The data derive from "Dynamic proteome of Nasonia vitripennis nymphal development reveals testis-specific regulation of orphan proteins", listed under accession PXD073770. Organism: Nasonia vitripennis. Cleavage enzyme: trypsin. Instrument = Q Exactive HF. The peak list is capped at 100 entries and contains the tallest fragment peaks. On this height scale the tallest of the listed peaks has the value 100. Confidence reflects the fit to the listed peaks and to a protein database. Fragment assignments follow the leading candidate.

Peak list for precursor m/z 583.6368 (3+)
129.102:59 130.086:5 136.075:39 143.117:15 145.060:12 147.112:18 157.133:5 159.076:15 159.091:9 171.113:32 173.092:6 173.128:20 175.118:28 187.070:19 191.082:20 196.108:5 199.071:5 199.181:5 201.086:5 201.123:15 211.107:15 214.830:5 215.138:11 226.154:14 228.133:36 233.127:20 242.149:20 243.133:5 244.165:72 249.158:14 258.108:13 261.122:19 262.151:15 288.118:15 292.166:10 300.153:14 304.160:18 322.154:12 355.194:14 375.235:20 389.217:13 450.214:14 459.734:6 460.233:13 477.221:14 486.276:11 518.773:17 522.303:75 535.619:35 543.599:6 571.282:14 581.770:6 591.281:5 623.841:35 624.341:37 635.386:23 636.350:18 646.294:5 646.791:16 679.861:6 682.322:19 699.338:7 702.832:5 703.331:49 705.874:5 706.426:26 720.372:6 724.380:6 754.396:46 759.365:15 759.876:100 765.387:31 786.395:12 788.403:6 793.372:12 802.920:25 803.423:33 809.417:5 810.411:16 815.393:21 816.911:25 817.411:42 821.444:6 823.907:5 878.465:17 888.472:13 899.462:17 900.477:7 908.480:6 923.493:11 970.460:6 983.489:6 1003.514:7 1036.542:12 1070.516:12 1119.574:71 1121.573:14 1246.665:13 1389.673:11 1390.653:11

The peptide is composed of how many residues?
Length: 16 residues.

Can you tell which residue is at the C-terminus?
Arginine [R].

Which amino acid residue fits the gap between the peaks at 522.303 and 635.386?
The residue matching the gap of 113.083 is leucine or isoleucine (L/I), residue mass 113.084.

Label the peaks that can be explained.
m/z 136.075: Imm-Y
m/z 145.060: b2
m/z 175.118: y1
m/z 262.151: y2
m/z 300.153: internal-DAI
m/z 375.235: y3
m/z 389.217: internal-PYK
m/z 522.303: y4
m/z 535.619: y14 3+
m/z 624.341: y11 2+
m/z 635.386: y5
m/z 705.874: y12 2+
m/z 706.426: y6
m/z 754.396: y13 2+
m/z 802.920: y14 2+
m/z 803.423: y14 2+ isotope
m/z 821.444: y7
m/z 908.480: y8
m/z 1119.574: y10

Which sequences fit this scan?
GSPPYKPNSDAIFISR
Assignment confidence: 99%